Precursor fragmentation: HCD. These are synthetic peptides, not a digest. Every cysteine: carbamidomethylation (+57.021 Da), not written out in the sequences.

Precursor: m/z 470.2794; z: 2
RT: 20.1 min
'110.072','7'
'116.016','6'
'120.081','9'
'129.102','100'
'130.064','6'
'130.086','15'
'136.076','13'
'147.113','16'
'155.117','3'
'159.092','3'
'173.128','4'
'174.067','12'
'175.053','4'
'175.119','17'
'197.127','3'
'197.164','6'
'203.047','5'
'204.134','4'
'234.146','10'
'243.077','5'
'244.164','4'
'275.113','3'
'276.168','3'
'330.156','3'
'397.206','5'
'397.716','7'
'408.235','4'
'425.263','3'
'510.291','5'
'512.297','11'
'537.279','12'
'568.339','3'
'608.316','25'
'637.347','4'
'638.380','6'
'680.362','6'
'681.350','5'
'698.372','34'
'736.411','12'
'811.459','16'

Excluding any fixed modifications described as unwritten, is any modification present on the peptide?
No reportable modification.

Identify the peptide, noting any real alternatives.
- KLWSHIR (confidence 99%)

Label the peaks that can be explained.
110.072 immonium H; 159.092 immonium W; 175.119 y1; 397.716 y6-NH3++; 408.235 y3-NH3; 425.263 y3; 512.297 y4; 680.362 y5-H2O; 681.350 y5-NH3; 698.372 y5; 811.459 y6

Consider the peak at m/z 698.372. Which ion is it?
m/z 698.372, ion y5, the last 5 residues (WSHIR), charge 1+.

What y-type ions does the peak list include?
y1, y3, y4, y5 and y6.

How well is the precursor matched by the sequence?
The deviation from the calculated m/z of 470.2798 is -0.8 ppm.